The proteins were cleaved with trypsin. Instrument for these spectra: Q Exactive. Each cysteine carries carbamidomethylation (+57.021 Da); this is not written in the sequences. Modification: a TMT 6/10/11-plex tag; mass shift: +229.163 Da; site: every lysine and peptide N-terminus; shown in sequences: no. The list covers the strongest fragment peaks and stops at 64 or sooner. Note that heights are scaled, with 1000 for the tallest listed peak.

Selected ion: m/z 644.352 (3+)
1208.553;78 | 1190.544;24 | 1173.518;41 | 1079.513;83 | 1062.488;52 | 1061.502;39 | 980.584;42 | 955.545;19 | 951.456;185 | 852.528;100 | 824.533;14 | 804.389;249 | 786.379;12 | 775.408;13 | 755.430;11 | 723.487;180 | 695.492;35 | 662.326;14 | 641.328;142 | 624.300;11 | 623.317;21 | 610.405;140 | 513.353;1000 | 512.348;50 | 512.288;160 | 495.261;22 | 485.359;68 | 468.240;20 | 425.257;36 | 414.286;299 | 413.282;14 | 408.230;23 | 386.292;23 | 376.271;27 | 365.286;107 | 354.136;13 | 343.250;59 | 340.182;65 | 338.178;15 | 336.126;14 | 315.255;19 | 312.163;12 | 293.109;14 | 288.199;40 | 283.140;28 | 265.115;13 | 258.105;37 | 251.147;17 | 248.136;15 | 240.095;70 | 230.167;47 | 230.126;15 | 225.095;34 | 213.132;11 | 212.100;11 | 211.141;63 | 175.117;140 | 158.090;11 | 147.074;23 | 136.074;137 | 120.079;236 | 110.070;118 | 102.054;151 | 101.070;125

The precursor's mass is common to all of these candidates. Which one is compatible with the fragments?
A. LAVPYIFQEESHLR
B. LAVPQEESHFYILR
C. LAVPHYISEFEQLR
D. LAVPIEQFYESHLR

Best fit: D

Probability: 99%
Ion assignments:
- immonium Q, 101.07
- immonium E, 102.05
- immonium H, 110.07
- immonium F, 120.08
- immonium Y, 136.07
- y1-NH3, 158.09
- y1, 175.12
- int. PI, 211.14
- y3²⁺, 213.13
- int. SH, 225.10
- cleaved tag, 230.17
- int. EQ-H2O, 240.10
- y4-NH3²⁺, 248.14
- int. HL, 251.15
- int. EQ, 258.11
- int. YE-CO, 265.12
- y2, 288.20
- int. YE, 293.11
- y5-H2O²⁺, 312.16
- a1, 315.26
- int. ESH-H2O, 336.13
- int. SHL, 338.18
- int. PIE, 340.18
- b1, 343.25
- int. ESH, 354.14
- a2, 386.29
- y3-NH3, 408.23
- b2, 414.29
- y3, 425.26
- int. PIEQ, 468.24
- a3, 485.36
- y4-NH3, 495.26
- y4, 512.29
- b3, 513.35
- b4, 610.41
- y5-H2O, 623.32
- y5-NH3, 624.30
- y5, 641.33
- a5, 695.49
- b5, 723.49
- y6-H2O, 786.38
- y6, 804.39
- a6, 824.53
- b6, 852.53
- y7, 951.46
- b7, 980.58
- y8-H2O, 1061.50
- y8-NH3, 1062.49
- y8, 1079.51
- y9-H2O, 1190.54
- y9, 1208.55